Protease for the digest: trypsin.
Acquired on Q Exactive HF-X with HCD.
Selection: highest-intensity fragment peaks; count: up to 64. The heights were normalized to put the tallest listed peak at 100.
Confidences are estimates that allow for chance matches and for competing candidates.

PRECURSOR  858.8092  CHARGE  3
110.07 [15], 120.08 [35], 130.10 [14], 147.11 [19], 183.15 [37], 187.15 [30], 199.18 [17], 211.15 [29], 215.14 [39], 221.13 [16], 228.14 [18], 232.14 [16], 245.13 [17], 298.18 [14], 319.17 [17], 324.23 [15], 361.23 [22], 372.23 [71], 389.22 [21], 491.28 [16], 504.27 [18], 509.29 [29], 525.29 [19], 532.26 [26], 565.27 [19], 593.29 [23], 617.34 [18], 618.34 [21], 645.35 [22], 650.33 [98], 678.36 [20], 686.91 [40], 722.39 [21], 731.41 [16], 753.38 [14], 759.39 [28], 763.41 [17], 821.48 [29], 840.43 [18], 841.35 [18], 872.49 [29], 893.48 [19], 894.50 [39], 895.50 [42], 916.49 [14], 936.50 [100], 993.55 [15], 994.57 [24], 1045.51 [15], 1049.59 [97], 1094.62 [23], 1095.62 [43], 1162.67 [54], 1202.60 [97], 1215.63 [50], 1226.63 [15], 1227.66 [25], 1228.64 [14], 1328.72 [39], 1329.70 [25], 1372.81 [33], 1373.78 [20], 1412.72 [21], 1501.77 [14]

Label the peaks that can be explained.
* 147.11 = y1
* 372.23 = y3
* 509.29 = y4
* 722.39 = y6
* 821.48 = y7
* 936.50 = y8
* 1049.59 = y9
* 525.29 = y9(2+)
* 1162.67 = y10
* 1372.81 = y12
* 686.91 = y12(2+)
* 245.13 = b2
* 532.26 = b5
* 645.35 = b6
* 759.39 = b7
* 872.49 = b8
* 1202.60 = b11
* 1412.72 = b13
* 491.28 = y4-18
* 504.27 = a5
* 183.15 = int(PL-28)
* 211.15 = int(PL)
* 228.14 = int(IN)
* 324.23 = int(PLL)
* 110.07 = Imm-H
* 120.08 = Imm-F

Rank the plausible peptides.
1. FPMGVININTDPLLIDVNVHPQK (0.99)

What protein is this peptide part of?
DNA mismatch repair protein MutL (mutL, A0AB35FY58, Leuconostoc gelidum), residues 281 to 303 (shared; other genes: 1).

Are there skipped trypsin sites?
No missed sites.

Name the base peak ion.
The peak at m/z 936.50 is assigned to y8, which represents the last 8 residues (DVNVHPQK), charge 1+.